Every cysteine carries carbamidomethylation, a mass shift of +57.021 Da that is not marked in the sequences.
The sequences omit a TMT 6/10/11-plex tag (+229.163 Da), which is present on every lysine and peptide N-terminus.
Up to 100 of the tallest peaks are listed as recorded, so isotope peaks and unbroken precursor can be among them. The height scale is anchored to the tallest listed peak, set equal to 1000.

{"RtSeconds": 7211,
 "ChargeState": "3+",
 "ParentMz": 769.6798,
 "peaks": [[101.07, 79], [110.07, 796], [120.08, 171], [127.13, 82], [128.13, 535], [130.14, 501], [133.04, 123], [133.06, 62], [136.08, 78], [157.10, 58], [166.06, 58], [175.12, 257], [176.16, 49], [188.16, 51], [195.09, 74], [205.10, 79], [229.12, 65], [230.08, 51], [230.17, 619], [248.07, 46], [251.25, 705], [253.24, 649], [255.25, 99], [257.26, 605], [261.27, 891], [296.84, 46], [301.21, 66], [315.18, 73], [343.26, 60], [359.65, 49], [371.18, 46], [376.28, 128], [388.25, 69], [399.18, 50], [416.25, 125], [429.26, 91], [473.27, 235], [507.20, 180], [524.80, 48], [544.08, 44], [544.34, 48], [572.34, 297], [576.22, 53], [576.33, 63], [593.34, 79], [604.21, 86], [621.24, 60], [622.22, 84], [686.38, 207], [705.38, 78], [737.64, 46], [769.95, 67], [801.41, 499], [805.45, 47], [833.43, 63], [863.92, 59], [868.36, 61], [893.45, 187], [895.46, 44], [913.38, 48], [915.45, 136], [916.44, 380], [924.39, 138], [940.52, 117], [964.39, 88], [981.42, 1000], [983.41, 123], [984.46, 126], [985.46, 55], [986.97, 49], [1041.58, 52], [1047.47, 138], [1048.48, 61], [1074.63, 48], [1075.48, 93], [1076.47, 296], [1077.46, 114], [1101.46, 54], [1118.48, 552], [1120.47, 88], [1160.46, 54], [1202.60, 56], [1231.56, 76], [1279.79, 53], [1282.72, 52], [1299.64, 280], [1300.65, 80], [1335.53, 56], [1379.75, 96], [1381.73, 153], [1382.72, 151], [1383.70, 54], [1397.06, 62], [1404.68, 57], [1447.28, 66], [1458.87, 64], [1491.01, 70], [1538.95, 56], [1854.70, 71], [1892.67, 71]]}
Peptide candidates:
1. WGVNDN(deam)CIHGGFVNCGDR (secure, 99%)
PTMs: deamidation on N6
Monoisotopic mass: 2306.0160 Da
Error: +0.7 ppm
Protein's organism: Mytilus galloprovincialis
Order taken from the database: G11-V13, C15-D17
Peak annotations:
110.07 → imm. H
120.08 → imm. F
127.13 → reporter
128.13 → reporter
130.14 → reporter
133.04 → imm. C(cam)
175.12 → y1+
230.17 → cleaved tag
388.25 → a1+
399.18 → internal HGGF
416.25 → b1+
473.27 → b2+
507.20 → y4+
544.34 → a3+
572.34 → b3+
604.21 → y5-NH3+
621.24 → y5+
686.38 → b4+
801.41 → b5+
916.44 → b6+
924.39 → y8+
964.39 → y9-NH3+
981.42 → y9+
1048.48 → a7+
1076.47 → b7+
1101.46 → y10-NH3+
1118.48 → y10+
1231.56 → y11+

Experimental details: Biological source: Mytilus galloprovincialis. Sample conditions: run type: fraction series; material: gills; mixed conditions: control, solvent control (acetone) and TDCPP 10 µg/L at 7 and 28 days; extract: high pH reversed-phase peptide fraction; fraction: fraction 4. Proteolytic enzyme: trypsin. The mass spectrometer used for acquisition was LTQ Orbitrap Elite.